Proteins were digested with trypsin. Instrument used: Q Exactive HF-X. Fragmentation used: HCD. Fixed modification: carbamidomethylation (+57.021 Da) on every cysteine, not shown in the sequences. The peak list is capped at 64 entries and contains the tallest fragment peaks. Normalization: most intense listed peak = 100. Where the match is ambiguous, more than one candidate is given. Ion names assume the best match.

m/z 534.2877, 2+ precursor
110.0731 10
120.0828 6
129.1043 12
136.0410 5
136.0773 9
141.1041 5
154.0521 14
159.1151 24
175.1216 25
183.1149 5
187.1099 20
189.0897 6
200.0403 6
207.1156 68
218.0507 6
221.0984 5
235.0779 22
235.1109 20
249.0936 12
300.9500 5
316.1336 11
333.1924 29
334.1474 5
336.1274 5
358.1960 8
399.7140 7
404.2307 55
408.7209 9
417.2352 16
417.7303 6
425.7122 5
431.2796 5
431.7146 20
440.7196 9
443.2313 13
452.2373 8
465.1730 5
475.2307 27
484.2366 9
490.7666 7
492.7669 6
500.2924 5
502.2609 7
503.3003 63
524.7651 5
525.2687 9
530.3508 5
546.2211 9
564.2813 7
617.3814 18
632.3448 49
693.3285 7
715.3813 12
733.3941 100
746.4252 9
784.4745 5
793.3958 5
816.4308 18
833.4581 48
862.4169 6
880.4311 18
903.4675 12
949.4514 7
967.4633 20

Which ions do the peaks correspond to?
mz,ion
175.12,y_1 +R
431.28,y_3 +QK
530.35,y_4 +V
617.38,y_5 +S
746.43,y_6 +E
833.46,y_7 +S
417.24,y_7 2+
490.77,y_8 2+ +F
235.11,b_2 +SF
816.43,y_7-NH3
408.72,y_7-NH3 2+
207.12,a_2
120.08,Imm-F

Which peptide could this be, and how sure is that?
SFSESVQKR, probability 99%
Further peaks fit a co-eluting peptide: VSM[+15.9949]TEVAGTR (2+, m/z 533.77): b_2 187.11, y_3 333.19, b_3 334.15, y_4 404.23, y_5 503.30, y_6 632.34, y_7 733.39, y_8 880.43, y_9 967.46